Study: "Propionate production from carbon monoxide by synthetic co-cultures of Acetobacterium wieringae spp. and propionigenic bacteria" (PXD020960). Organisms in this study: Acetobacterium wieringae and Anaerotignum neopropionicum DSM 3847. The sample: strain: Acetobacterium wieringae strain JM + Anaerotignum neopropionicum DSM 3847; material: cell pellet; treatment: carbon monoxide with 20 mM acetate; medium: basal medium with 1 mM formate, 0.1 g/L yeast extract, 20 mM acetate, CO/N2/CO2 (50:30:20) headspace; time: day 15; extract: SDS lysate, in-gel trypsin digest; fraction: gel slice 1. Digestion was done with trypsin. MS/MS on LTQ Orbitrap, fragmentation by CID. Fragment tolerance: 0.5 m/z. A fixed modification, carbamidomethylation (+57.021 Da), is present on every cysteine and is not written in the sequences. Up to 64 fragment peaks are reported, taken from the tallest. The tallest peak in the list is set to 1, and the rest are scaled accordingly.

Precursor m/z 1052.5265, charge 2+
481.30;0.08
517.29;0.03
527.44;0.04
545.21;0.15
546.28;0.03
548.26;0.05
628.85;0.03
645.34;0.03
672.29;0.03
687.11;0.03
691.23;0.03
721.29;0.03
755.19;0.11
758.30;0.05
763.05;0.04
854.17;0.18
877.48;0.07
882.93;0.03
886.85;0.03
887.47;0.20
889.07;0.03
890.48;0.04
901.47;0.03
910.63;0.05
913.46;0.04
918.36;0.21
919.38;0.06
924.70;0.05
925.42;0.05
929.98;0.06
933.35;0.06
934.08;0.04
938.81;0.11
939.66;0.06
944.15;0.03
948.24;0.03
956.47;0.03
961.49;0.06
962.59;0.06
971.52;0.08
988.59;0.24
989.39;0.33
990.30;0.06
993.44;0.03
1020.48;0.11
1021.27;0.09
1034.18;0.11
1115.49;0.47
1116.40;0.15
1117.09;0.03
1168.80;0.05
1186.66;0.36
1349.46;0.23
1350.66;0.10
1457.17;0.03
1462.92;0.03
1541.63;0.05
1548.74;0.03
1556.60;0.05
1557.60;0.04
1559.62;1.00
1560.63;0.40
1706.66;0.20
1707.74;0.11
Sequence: GAVGIM[Oxidation]PIYAPEELVHATGY
Conf.: secure, 99%
Also possible: none found
Modifications: oxidation on M6
Elemental formula: C96H146N22O29S
Explained intensity: 73%
Bond coverage: 8 of 19
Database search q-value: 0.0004
Protein match: R-phenyllactate dehydratase beta subunit (fldC, A0A136WEH2)
Protein positions: 32-51
Termini: one end was not made by the enzyme
Peak assignments:
mz,ion
548.26,y5
1115.49,y10
1186.66,y11
1349.46,y12
1559.62,y14
1706.66,y15
854.17,y15++
938.81,y17++
988.59,y18++
545.21,b6
755.19,b8
918.36,b9
989.39,b10
1556.60,b15
1541.63,y14-H2O
971.52,b10-H2O
517.29,a6
890.48,a9
961.49,a10
546.28,b6 iso1
919.38,b9 iso1
990.30,b10 iso1
1116.40,y10 iso1
1350.66,y12 iso1
1557.60,b15 iso1
1560.63,y14 iso1
1707.74,y15 iso1